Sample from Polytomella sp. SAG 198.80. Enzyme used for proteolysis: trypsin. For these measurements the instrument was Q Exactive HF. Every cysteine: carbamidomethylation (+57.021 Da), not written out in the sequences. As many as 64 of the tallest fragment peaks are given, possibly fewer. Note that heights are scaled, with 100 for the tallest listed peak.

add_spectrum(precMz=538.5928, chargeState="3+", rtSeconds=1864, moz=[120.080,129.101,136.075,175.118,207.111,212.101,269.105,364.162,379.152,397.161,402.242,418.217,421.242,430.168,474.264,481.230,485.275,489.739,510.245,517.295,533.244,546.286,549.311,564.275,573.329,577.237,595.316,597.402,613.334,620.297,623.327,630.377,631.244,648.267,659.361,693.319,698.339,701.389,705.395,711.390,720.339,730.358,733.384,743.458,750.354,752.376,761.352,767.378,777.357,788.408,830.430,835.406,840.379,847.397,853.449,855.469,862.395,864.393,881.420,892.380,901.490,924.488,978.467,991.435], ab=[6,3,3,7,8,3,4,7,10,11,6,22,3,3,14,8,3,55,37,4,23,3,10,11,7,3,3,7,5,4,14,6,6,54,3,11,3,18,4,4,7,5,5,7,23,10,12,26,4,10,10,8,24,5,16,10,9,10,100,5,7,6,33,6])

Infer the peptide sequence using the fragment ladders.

Precursor neutral mass is 1612.757 Da (m/z 538.5928, charge state 3+).

y-ion series, C-terminus onward, starting at 19.018 (water plus a proton):
y1 175.118: +156.100 = R
y3 418.217: +243.099 = a gap consistent with D + Q, or E + N, or G + W
y4 533.244: +115.027 = D
y5 648.267: +115.023 = possibly D
y6 761.352: +113.085 = L/I
y7 862.395: +101.043 = T
y8 991.435: +129.040 = E
Last y ion to whole peptide (MH+): 622.33 = an unresolved gap

The b ions, taken from the N-terminus, build up from a proton (1.007):
b2 269.105: +268.098 = a gap consistent with H + M
b3 397.161: +128.056 = Q
b4 510.245: +113.084 = L/I
b5 623.327: +113.082 = L/I
b6 752.376: +129.049 = E

Sequence with mass gaps: [268.098]QLLETL[115.023]D[243.099]R. L stands for leucine or isoleucine, which have the same mass.

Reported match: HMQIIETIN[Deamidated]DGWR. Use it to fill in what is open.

268.098 = HM (calculated 268.099)
115.023 = N[Deamidated] (calculated 115.027)
243.099 = GW (calculated 243.101)
Calculated mass 1612.767 Da; observed 1612.757 Da.

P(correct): 99%
Fragment ions: 175.118 is y1, 418.217 is y3, 533.244 is y4, 648.267 is y5, 761.352 is y6, 862.395 is y7, 991.435 is y8, 269.105 is b2, 397.161 is b3, 510.245 is b4, 623.327 is b5, 752.376 is b6, 720.339 is b12^2, 631.244 is y5-NH3, 379.152 is b3-H2O, 835.406 is b7-H2O